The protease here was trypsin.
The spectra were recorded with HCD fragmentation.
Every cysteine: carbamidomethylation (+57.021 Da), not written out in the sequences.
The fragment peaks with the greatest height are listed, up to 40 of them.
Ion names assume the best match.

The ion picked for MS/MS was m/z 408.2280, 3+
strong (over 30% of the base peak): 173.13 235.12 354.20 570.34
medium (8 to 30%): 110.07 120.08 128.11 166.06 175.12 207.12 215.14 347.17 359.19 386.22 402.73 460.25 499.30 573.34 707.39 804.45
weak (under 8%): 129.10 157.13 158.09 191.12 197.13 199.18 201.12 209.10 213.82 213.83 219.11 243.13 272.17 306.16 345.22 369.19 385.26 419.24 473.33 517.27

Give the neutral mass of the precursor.
1221.662 Da [(m/z − 1.00728) × 3].

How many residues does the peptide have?
Peptide length = 11 residues.

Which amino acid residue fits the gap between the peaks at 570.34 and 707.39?
The peaks are 137.05 apart, matching histidine (H) with residue mass 137.06.

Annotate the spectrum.
* 173.13 = a2
* 570.34 = y5
* 354.20 = y6^2+
* 235.12 = int(PH)
* 402.73 = y7^2+
* 175.12 = y1
* 499.30 = y4
* 120.08 = Imm-F
* 707.39 = y6
* 386.22 = y3
* 804.45 = y7
* 110.07 = Imm-H
* 207.12 = int(PH-28)
* 191.12 = int(FA-28)
* 369.19 = y3-17
* 201.12 = b2
* 209.10 = int(HA)
* 306.16 = int(APH)
* 219.11 = int(FA)
* 158.09 = y1-17
* 419.24 = int(PHAL)

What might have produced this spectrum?
SIFAPHALPNR - confident

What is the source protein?
Palmitoyltransferase ZDHHC8 (ZDHHC8, Q9ULC8, Homo sapiens), residues 463 to 473.